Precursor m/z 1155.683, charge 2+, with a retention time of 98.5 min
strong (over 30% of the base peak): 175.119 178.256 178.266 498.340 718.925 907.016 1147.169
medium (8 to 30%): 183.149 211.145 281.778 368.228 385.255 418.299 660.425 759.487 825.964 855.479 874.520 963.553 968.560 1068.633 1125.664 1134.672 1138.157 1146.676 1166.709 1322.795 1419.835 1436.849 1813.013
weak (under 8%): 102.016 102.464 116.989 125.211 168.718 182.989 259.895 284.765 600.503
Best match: [+304.2071]-LLEVDNRVVLPMELPIR (confidence 99%)
Mods: a TMTpro tag on the N-terminus
Elemental formula: C98[13C]7H181N25[15N]2O28S
Calculated monoisotopic mass: 2309.3466 Da
Share of listed intensity explained: 74%
Cleavages seen: 11 of 16
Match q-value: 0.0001
Observed mass: 2309.351 Da
Ions assigned:
* 175.12 = y1
* 385.26 = y3
* 498.34 = y4
* 855.48 = y7
* 968.56 = y8
* 1166.71 = y10
* 1322.80 = y11
* 1436.85 = y12
* 718.93 = y12 2+
* 825.96 = y14 2+
* 418.30 = b1
* 660.43 = b3
* 759.49 = b4
* 874.52 = b5
* 1813.01 = b13
* 907.02 = b13 2+
* 963.55 = b14 2+
* 1068.63 = b16 2+
* 368.23 = y3-NH3
* 1419.84 = y12-NH3
* 1146.68 = prec-H2O 2+
* 1147.17 = prec-NH3 2+
* 183.15 = int. LP-CO
* 211.15 = int. LP

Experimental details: The sample originates from Mus musculus. The sample: material: heart. The proteins underwent trypsin digestion. MS2 spectra: HCD, acquired on Orbitrap Fusion Lumos.